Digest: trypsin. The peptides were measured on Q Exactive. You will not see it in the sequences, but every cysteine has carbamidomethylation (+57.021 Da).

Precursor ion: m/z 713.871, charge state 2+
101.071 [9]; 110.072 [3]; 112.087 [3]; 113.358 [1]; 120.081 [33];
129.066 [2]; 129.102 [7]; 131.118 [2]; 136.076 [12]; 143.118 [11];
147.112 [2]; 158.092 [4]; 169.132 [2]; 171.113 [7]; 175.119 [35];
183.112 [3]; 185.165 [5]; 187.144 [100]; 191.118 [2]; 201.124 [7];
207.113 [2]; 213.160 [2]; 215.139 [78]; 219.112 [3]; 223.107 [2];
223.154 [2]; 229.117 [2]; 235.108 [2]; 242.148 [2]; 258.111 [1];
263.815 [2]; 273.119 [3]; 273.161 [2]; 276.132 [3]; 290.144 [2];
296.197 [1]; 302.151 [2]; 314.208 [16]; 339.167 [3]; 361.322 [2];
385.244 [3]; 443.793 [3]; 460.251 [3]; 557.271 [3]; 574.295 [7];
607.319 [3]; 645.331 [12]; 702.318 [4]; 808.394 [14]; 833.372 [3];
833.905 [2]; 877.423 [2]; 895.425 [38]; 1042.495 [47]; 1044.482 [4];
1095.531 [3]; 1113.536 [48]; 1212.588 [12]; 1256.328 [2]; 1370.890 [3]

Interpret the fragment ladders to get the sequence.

The 2+ precursor at m/z 713.871 corresponds to a neutral mass of 1425.727 Da.

From the C-terminus, the y series, with water plus one proton (19.018) as its origin:
y1 175.119: +156.101 = R
y2 290.144: +115.025 = D
y4 460.251: +170.107 = a mass that would fit A + V, or G + L/I
y5 574.295: +114.044 = N
y6 645.331: +71.036 = A
y7 808.394: +163.063 = Y
y8 895.425: +87.031 = S
y9 1042.495: +147.070 = F
y10 1113.536: +71.041 = A
The gap from the last y ion to the whole peptide (MH+) is 313.20, which corresponds to a gap that this step does not resolve

From the N-terminus, the b series, with one proton (1.007) as its origin:
b2 215.139: +214.132 = a mass that would fit L/I + T
b3 314.208: +99.069 = V
b4 385.244: +71.036 = A

These singly charged ions give only part of the sequence: <214.132>VAFSYAN<170.107>DR.

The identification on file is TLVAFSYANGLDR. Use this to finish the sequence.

214.132 = TL (calculated 214.132)
170.107 = GL (calculated 170.106)
Its calculated mass is 1425.725 Da, and the precursor gives 1425.727.

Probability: 99%
Ions assigned:
112.087 → imm(R-17)
120.081 → imm(F)
136.076 → imm(Y)
143.118 → int(VA-28)
158.092 → y1-17
171.113 → int(VA)
175.119 → y1
185.165 → int(LV-28)
187.144 → a2
191.118 → int(AF-28)
201.124 → int(LD-28)
207.113 → int(FS-28)
213.160 → int(LV)
215.139 → b2
219.112 → int(AF)
229.117 → int(LD)
235.108 → int(FS)
273.119 → y2-17
290.144 → y2
296.197 → b3-18
314.208 → b3
385.244 → b4
460.251 → y4
557.271 → y10^2
574.295 → y5
645.331 → y6
808.394 → y7
877.423 → y8-18
895.425 → y8
1042.495 → y9
1095.531 → y10-18
1113.536 → y10